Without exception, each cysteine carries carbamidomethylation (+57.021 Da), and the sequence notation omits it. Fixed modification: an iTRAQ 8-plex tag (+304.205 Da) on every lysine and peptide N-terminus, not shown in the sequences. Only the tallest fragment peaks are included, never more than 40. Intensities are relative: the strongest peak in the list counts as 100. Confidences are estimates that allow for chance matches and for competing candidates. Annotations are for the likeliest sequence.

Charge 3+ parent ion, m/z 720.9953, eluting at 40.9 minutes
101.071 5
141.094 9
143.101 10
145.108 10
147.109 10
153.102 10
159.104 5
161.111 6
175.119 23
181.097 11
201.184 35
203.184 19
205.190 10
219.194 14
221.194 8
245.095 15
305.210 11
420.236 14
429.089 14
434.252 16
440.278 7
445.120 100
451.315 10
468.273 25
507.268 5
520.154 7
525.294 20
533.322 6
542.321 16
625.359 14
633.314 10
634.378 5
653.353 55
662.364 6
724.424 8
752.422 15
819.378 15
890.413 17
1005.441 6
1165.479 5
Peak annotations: y1 +R at 175.119; y5 at 633.314; y7 +GE at 819.378; y8 +A at 890.413; y9 +D at 1005.441; y10 +C at 1165.479; b1 +Y at 468.273; b2 +G at 525.294; b3 +Q at 653.353; b4 +V at 752.422; a1 at 440.278; a3 at 625.359; a4 at 724.424; PM(+15.99)CD internal at 520.154; imm(Q) at 101.071; intact tag at 305.210
Rank 1: YGQVPM(+15.99)CDAGEQCAVR
Match confidence: 99%
Alternative assignments: nothing close
Elemental formula: C81[13C]7H141N26[15N]O30S3
Monoisotopic mass: 2159.9705 Da
Mass error: -3.0 ppm
Explained intensity: 40%
Backbone bonds with an ion: 10 of 15
Source protein: Cocaine- and amphetamine-regulated transcript protein (Cartpt, P49192)
Location: 89-104
Neutral mass: 2159.964 Da
Residues the ladder does not order: P5-M6, G10-E11, Q12-V15

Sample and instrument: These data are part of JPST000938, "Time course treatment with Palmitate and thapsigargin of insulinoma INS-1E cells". This sample is of Rattus rattus origin. Sample conditions: material: INS-1E insulinoma cells; strain: INS-1E. Proteins were proteolysed with trypsin. These are HCD spectra acquired on LTQ Orbitrap Velos.